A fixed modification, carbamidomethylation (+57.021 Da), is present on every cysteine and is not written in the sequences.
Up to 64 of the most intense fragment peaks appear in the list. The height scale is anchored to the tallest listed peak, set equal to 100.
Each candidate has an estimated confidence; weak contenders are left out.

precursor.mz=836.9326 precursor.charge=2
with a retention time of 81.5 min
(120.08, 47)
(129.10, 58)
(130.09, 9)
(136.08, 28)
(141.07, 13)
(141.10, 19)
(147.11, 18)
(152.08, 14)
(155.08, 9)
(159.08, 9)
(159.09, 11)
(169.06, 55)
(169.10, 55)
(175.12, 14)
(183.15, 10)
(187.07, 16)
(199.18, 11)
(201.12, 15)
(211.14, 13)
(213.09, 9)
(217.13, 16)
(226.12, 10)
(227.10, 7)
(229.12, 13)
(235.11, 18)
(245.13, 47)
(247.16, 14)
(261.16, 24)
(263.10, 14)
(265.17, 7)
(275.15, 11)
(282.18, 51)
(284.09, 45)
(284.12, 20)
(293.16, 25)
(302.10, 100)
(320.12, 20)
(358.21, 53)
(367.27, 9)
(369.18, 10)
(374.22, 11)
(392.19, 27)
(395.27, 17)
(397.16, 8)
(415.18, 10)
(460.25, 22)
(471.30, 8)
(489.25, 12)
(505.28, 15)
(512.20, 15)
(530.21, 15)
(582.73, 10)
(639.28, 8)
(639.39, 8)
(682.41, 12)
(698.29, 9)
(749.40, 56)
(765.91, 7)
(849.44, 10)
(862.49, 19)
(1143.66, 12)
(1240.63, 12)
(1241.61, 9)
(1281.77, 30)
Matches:
1. [+42.0106]-SGDLDPAILPFIMNK: 85%
2. something unlisted: 15%
PTMs: acetylation on the N-terminus
Molecular formula: C76H121N17O23S
Bond coverage: 10 of 14
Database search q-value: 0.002
Protein match: Acetate kinase (ackA, Q73P66)
Protein positions: 242-256
Species: Treponema denticola
Neutral mass: 1671.851 Da
Order not fixed by the main ion series: S1-G2, P6-A7, P10-F11, I12-M13
Peak annotations: y1 147.11 | y2 261.16 | y4 505.28 | y6 749.40 | y7 862.49 | y10 1143.66 | b2 187.07 | b3 302.10 | b4 415.18 | b5 530.21 | b7 698.29 | y1-H2O 129.10 | y1-NH3 130.09 | b2-H2O 169.06 | b3-H2O 284.09 | b5-H2O 512.20 | a2 159.08 | internal PAI 282.18 | internal DPA 284.12 | internal LPF 358.21 | internal PAIL 395.27 | internal ILPF 471.30 | internal PFIM 489.25 | internal PAILPF 639.39 | immonium F 120.08

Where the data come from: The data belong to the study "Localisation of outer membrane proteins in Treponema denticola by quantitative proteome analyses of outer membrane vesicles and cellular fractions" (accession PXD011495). Origin (species): Treponema denticola ATCC 35405. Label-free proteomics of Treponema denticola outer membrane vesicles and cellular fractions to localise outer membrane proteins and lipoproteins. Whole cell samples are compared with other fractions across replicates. Conditions of this sample: strain: ATCC 35405. The peptides result from digestion with trypsin. The instrument in this experiment was Q Exactive.